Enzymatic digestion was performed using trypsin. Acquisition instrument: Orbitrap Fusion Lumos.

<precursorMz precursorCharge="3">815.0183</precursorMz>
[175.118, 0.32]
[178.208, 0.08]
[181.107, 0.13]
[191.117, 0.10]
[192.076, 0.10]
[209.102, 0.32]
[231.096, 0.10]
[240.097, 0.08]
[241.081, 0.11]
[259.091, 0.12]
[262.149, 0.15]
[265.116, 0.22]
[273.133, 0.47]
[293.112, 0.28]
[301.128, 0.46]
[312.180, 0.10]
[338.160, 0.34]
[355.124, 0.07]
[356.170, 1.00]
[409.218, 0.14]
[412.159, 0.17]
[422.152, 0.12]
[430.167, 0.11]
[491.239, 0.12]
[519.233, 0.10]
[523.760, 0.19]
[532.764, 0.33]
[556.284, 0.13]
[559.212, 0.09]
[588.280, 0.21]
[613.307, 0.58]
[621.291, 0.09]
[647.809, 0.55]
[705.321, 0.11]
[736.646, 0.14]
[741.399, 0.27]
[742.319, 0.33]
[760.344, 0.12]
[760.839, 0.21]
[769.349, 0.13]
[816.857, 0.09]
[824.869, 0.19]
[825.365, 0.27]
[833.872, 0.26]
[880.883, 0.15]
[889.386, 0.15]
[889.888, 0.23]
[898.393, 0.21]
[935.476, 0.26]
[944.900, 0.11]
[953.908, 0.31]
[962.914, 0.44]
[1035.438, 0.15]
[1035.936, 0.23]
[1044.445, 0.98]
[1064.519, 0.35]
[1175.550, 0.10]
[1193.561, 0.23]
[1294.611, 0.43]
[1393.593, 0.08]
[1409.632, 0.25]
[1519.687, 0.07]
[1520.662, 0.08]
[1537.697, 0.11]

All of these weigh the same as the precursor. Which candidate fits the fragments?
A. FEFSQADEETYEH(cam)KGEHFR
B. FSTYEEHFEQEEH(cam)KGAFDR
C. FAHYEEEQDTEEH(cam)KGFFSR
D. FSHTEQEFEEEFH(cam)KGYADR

Which one? C, FAHYEEEQDTEEH(cam)KGFFSR. Matched b and y fragment ions: 2 for A, 1 for B, 22 for C and 1 for D.

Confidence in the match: 90%
Fragment ions: b3 at 356.17 | y16^2 at 1044.45 | y5 at 613.31 | y10^2 at 647.81 | HY-CO internal at 273.13 | HY internal at 301.13 | y15^2 at 962.91 | y10 at 1294.61 | y8 at 1064.52 | b3-H2O at 338.16 | y8^2 at 532.76 | y17^3 at 742.32 | AH internal at 209.10 | y1 at 175.12 | y15-H2O^2 at 953.91 | YE internal at 293.11 | y13-NH3^2 at 825.37 | y6 at 741.40 | y13^2 at 833.87 | y7 at 935.48 | y11 at 1409.63 | y9 at 1193.56 | y16-NH3^2 at 1035.94 | y14-NH3^2 at 889.89 | YE-CO internal at 265.12 | y9-H2O^2 at 588.28 | y12-NH3^2 at 760.84 | y14^2 at 898.39 | y8-H2O^2 at 523.76 | y13-H2O^2 at 824.87 | HYE-H2O internal at 412.16 | y2 at 262.15 | y14-H2O^2 at 889.39 | y16-H2O^2 at 1035.44 | y3 at 409.22 | y12^2 at 769.35 | AH-CO internal at 181.11 | y4 at 556.28 | EE internal at 259.09 | a4 at 491.24 | y12-H2O^2 at 760.34 | YEE internal at 422.15 | y12 at 1537.70 | EE-H2O internal at 241.08 | HYE internal at 430.17 | y11^2 at 705.32 | y9-H2O at 1175.55 | b4 at 519.23 | a2 at 191.12 | TE internal at 231.10 | HYEE internal at 559.21 | y12-NH3 at 1520.66 | y12-H2O at 1519.69